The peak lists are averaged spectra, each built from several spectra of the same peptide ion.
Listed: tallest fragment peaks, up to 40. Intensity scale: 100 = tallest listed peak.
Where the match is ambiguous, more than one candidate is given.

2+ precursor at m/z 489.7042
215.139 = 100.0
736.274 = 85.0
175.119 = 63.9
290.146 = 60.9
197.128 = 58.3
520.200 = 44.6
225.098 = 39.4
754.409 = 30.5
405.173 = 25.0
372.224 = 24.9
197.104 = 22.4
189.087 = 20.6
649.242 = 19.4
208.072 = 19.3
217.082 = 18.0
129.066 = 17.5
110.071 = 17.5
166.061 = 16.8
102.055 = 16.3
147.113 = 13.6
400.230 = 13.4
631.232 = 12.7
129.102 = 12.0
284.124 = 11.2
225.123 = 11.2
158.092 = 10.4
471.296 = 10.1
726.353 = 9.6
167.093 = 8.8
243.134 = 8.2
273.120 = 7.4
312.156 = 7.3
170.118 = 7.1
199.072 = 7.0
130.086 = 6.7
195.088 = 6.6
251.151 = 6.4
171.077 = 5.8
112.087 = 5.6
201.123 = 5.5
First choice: EISEDDDR (99%)
Formula: C37H59N11O20 | Calculated mass: 977.3938 Da | Matched intensity: 60% | Source protein: Ribosome-recycling factor (frr, P0A805) | Protein positions: 147-154
Fragment assignments:
102.055: a(1)
112.087: imm(R-NH3)
158.092: y(1)-NH3
175.119: y(1)
189.087: int SE-CO
199.072: int SE-H2O
201.123: int IS
215.139: a(2)
217.082: int SE
225.123: b(2)-H2O
243.134: b(2)
273.120: y(2)-NH3
290.146: y(2)
312.156: b(3)-H2O
405.173: y(3)
520.200: y(4)
631.232: y(5)-H2O
649.242: y(5)
736.274: y(6)

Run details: Source species: Escherichia coli. How were the ions fragmented? By HCD.